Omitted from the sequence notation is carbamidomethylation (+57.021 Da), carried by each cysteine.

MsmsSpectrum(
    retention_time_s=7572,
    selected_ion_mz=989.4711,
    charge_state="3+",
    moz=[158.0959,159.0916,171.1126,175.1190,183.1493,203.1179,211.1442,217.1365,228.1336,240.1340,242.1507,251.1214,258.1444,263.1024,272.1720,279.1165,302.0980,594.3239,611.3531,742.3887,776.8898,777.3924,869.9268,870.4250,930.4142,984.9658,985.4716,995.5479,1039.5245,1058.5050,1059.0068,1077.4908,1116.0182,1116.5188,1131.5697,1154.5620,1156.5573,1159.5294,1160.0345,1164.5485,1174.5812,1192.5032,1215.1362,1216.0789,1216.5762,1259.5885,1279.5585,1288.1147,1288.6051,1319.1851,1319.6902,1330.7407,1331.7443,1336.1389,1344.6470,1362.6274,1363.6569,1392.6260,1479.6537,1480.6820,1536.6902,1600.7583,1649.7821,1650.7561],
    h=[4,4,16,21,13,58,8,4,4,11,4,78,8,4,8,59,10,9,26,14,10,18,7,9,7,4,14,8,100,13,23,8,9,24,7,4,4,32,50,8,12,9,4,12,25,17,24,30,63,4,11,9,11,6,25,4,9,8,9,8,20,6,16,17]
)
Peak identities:
- 171.1126: int LG
- 175.1190: y1+
- 183.1493: int PL-CO
- 211.1442: int PL
- 240.1340: int LGS-H2O
- 251.1214: a2+
- 258.1444: int LGS
- 263.1024: int DF
- 279.1165: b2+
- 594.3239: y5-NH3+
- 611.3531: y5+
- 742.3887: y6+
- 776.8898: y13++
- 777.3924: y13++ iso1
- 869.9268: y15++
- 870.4250: y15++ iso1
- 984.9658: y17++
- 1039.5245: y9+
- 1058.5050: y18++
- 1059.0068: y18++ iso1
- 1116.0182: y19++
- 1154.5620: y10+
- 1159.5294: y20++
- 1160.0345: y20++ iso1
- 1216.0789: y21++
- 1216.5762: y21++ iso1
- 1259.5885: y22++
- 1288.1147: y23++
- 1336.1389: y24-NH3++
- 1344.6470: y24++
- 1649.7821: y14-H2O+
- 1650.7561: y14-NH3+
Best candidate: FMLGSLSDFTEADRIEDPAEMPPLER
Conf.: near certain, 99%
Mods: none
Formula: C129H200N32O44S2
Calculated mass: 2965.3838 Da
Share of listed intensity explained: 64%
Cleavages seen: 15 of 25
Species: Ruegeria pomeroyi
Neutral mass: 2965.391 Da
Order not fixed by the main ion series: F1-M2, T10-E11, A12-D13, R14-E16, P18-E20, P22-E25

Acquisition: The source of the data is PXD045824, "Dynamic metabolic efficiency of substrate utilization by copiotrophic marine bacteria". Organisms in this study: Alteromonas macleodii and Ruegeria pomeroyi DSS-3. Conditions of this sample: strain: DSS-3; material: cells; medium: acetate. Digestion: trypsin. Spectrometer: Orbitrap Fusion.